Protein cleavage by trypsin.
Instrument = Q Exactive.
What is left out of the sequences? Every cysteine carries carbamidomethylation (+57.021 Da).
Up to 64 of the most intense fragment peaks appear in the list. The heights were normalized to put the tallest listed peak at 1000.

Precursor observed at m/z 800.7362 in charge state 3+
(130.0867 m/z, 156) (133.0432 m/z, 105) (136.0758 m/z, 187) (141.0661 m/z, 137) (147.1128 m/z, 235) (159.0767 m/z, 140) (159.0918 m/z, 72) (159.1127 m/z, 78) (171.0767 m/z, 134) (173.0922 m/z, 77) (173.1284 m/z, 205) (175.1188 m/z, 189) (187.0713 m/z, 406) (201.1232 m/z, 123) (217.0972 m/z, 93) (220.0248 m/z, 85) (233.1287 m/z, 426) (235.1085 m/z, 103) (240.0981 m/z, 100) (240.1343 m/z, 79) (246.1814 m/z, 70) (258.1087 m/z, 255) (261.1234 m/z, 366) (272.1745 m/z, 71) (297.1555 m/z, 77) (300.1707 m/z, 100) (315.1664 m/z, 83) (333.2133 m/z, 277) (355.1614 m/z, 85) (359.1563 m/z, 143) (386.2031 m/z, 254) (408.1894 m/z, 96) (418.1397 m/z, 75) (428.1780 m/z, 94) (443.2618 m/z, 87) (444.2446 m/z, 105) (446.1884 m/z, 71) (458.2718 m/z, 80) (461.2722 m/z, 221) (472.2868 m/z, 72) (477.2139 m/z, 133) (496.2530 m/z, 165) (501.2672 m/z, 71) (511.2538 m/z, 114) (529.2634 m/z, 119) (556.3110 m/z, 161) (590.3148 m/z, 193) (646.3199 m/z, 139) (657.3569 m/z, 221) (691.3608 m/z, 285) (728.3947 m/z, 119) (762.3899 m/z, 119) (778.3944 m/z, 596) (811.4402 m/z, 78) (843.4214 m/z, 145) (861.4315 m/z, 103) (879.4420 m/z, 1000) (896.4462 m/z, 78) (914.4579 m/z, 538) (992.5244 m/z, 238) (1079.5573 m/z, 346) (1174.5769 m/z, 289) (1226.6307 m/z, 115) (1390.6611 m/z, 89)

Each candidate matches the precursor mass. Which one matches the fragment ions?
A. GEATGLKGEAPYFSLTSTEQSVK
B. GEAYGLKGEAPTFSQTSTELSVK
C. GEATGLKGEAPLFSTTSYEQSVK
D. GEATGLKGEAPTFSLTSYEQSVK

Candidate A. Tally of matched b and y ions: 19 for A, 9 for B, 12 for C and 12 for D.

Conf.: confident
Assignments: y1 +K (147.1128), y2 +V (246.1814), y3 +S (333.2133), y4 +Q (461.2722), y5 +E (590.3148), y6 +T (691.3608), y7 +S (778.3944), y8 +T (879.4420), y9 +L (992.5244), y10 +S (1079.5573), y11 +F (1226.6307), b2 +GE (187.0713), b3 +A (258.1087), b4 +T (359.1563), b6 +GL (529.2634), b7 +K (657.3569), b9 +GE (843.4214), b10 +A (914.4579), b12 +PY (1174.5769), y1-17 (130.0867), y4-18 (443.2618), y4-17 (444.2446), y8-18 (861.4315), b3-18 (240.0981), b6-18 (511.2538), b10-18 (896.4462), b14-18 (1390.6611), a2 (159.0767), a6 (501.2672), int. AT (173.0922), int. SL-28 (173.1284), int. SL (201.1232), int. FS-18 (217.0972), int. PY-28 (233.1287), int. FS (235.1085), int. PY (261.1234), int. KGE-18 (297.1555), int. KGE (315.1664), int. GEAP (355.1614), int. KGEA (386.2031), int. PYF (408.1894), int. STEQ (446.1884), Y immonium (136.0758)